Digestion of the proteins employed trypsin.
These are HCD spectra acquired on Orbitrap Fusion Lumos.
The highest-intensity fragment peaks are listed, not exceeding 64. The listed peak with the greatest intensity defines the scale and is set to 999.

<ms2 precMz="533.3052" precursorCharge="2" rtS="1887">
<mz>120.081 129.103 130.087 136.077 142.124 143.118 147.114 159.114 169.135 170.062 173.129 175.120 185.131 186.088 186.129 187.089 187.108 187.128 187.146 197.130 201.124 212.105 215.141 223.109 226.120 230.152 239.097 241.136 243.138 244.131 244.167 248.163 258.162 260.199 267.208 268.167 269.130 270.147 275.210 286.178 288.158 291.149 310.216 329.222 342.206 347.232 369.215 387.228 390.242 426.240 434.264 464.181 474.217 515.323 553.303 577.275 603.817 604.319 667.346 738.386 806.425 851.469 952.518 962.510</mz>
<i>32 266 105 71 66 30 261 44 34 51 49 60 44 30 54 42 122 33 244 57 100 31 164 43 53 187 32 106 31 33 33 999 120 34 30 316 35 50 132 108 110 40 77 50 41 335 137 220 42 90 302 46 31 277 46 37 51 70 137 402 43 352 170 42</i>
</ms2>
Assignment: LTIANYDKK
ID confidence: 0.99
Modifications: none | Molecular formula: C48H80N12O15 | Mass error: +8.7 ppm | Residues the ladder does not order: none
Fragment annotation:
147.114  y1
275.210  y2
390.242  y3
553.303  y4
667.346  y5
738.386  y6
851.469  y7
426.240  y7(2+)
952.518  y8
215.141  b2
129.103  y1-18
130.087  y1-17
197.130  b2-18
310.216  b3-18
187.146  a2
268.167  internal-TIA-18
286.178  internal-TIA
464.181  internal-ANYD
136.077  Imm-Y